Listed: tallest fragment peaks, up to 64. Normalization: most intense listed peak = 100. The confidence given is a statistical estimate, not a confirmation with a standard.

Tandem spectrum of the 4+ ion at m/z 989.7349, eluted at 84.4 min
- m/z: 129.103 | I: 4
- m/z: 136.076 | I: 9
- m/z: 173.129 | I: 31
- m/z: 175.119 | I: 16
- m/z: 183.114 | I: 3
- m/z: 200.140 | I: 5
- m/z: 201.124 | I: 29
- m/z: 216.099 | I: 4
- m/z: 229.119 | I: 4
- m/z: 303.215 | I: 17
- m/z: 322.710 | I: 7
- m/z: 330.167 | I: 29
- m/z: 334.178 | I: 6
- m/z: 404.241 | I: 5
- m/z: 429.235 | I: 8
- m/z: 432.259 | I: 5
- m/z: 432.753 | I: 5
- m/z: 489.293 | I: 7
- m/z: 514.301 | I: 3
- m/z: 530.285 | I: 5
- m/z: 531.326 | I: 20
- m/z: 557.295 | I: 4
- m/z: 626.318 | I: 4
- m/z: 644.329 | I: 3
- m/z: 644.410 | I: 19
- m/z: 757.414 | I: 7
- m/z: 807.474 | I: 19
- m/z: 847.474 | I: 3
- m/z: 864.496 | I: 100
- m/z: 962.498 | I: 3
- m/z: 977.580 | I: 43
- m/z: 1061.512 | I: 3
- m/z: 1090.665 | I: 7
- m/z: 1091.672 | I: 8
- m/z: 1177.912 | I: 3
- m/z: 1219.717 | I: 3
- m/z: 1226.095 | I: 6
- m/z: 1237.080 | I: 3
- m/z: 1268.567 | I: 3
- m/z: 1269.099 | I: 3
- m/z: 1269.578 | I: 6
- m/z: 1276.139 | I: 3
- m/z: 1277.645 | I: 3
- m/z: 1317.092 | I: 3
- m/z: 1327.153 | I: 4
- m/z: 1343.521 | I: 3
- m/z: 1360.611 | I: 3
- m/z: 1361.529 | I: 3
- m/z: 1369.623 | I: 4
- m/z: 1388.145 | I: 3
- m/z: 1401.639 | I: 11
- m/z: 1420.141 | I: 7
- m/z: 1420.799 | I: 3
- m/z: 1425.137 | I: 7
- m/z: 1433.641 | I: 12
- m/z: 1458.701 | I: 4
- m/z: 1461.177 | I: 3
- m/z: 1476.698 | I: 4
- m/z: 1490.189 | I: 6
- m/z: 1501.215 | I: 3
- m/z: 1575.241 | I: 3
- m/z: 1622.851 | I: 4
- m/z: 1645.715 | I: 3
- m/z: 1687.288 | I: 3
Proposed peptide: SLEVTNIAKDSM[Oxidation]TVC[Carbamidomethyl]WNRPDSDGGSEIIGYIVEKR
How sure: almost certain
Also possible: none
Modified residues: oxidation on M12 and carbamidomethylation on C15
Formula: C168H271N47O59S2
Mass error: +0.3 ppm
Protein: Titin (TTN, Q8WZ42)
Fragment annotation:
y1: 175.119
y2: 303.215
y3: 432.259
y4: 531.326
y5: 644.410
y5++: 322.710
y6: 807.474
y6++: 404.241
y7: 864.496
y7++: 432.753
y8: 977.580
y8++: 489.293
y9: 1090.665
y10: 1219.717
y13: 1420.799
y15: 1622.851
y21++: 1226.095
b2: 201.124
b3: 330.167
b4: 429.235
b5: 530.285
b6: 644.329
b7: 757.414
b18++: 1061.512
b22++: 1268.567
b26++: 1433.641
b27++: 1490.189
b29++: 1575.241
y4-NH3: 514.301
y7-NH3: 847.474
b2-H2O: 183.114
b6-H2O: 626.318
b24-NH3++: 1317.092
b25-NH3++: 1360.611
b26-NH3++: 1425.137
a2: 173.129
internal-AK: 200.140
internal-TN: 216.099
internal-EV: 229.119
internal-IGY: 334.178
immonium Y: 136.076
y9 isotope: 1091.672

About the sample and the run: The sample material stems from Homo sapiens. Sample conditions: clinical group: histologically normal; time: fetal; material: heart; extract: basic reversed-phase peptide fractionation; method: basic reversed-phase fractionation, LTQ Orbitrap Elite; fraction: 23. Digestion was done with trypsin. Ion dissociation was performed by HCD.